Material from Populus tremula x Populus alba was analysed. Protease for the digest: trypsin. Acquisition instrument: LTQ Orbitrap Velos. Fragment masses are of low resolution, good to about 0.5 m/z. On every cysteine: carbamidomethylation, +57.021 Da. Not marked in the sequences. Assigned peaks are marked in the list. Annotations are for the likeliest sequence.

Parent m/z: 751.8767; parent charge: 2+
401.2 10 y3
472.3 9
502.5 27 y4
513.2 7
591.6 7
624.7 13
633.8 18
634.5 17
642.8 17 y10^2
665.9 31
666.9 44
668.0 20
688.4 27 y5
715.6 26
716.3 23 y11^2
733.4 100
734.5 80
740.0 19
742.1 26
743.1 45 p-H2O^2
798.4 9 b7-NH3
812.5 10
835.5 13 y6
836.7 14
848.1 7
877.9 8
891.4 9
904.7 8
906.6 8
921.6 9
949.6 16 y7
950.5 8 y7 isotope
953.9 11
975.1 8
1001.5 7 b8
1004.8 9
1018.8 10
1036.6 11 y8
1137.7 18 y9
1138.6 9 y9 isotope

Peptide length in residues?
12 residues long.

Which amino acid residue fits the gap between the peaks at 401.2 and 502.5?
With a residue mass of 101.0, threonine (T) matches the gap of 101.3.

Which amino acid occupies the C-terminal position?
Residue: arginine (R).

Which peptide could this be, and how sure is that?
{"AFM(ox)TSNFWTILR": "99%"}

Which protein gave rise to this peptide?
Uncharacterized protein (POPTR_002G081800v4, A0ACC0TD92, Populus trichocarpa), residues 471 to 482 (other genes whose proteins hold it: 2).

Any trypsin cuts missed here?
Missed cleavages: none.